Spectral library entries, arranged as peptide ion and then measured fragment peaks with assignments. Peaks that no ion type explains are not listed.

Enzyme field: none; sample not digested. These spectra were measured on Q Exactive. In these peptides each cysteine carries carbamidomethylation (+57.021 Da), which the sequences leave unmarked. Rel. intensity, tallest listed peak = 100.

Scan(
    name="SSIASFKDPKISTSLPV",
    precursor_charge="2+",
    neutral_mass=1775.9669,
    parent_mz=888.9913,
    msms={
    175.072: (3, "b(2)+"),
    201.124: (3, "internal-SI"),
    215.139: (100, "y(2)+"),
    270.145: (27, "b(3)-H2O+"),
    288.155: (16, "b(3)+"),
    341.183: (5, "b(4)-H2O+"),
    359.193: (10, "b(4)+"),
    428.214: (7, "b(5)-H2O+"),
    446.226: (2, "b(5)+"),
    478.231: (3, "internal-SFKD"),
    575.281: (5, "b(6)-H2O+"),
    593.296: (2, "b(6)+"),
    614.351: (5, "internal-PKISTS"),
    781.923: (2, "b(15)++"),
    818.406: (5, "b(8)-H2O+"),
    836.415: (52, "b(8)+"),
    941.566: (8, "y(9)+"),
    1061.567: (5, "b(10)+"),
    1174.648: (6, "b(11)+"),
    1261.678: (3, "b(12)+"),
    1534.854: (2, "a(15)+"),
    1544.838: (7, "b(15)-H2O+"),
    1562.847: (21, "b(15)+")
}
)
Confidence: 0.99

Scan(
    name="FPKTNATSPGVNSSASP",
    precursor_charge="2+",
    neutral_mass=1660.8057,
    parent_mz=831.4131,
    msms={
    155.082: (10, "internal-PG"),
    159.076: (9, "internal-SA"),
    185.092: (12, "y(2)-H2O+"),
    202.082: (10, "internal-NS"),
    203.103: (100, "y(2)+"),
    226.155: (51, "internal-PK"),
    242.113: (7, "internal-SPG"),
    246.109: (13, "internal-SSA"),
    254.150: (32, "internal-PGV"),
    333.141: (8, "internal-SSAS"),
    341.183: (7, "internal-SPGV"),
    368.193: (46, "internal-PGVN"),
    373.223: (8, "b(3)+"),
    512.282: (14, "internal-PKTNA"),
    607.813: (11, "b(12)++"),
    659.352: (24, "b(6)+"),
    760.396: (39, "b(7)+"),
    815.393: (14, "y(9)+"),
    829.419: (31, "b(8)-H2O+"),
    847.432: (67, "b(8)+"),
    1001.505: (11, "b(10)+"),
    1100.575: (43, "b(11)+"),
    1459.729: (13, "b(15)+")
}
)
Confidence: 0.99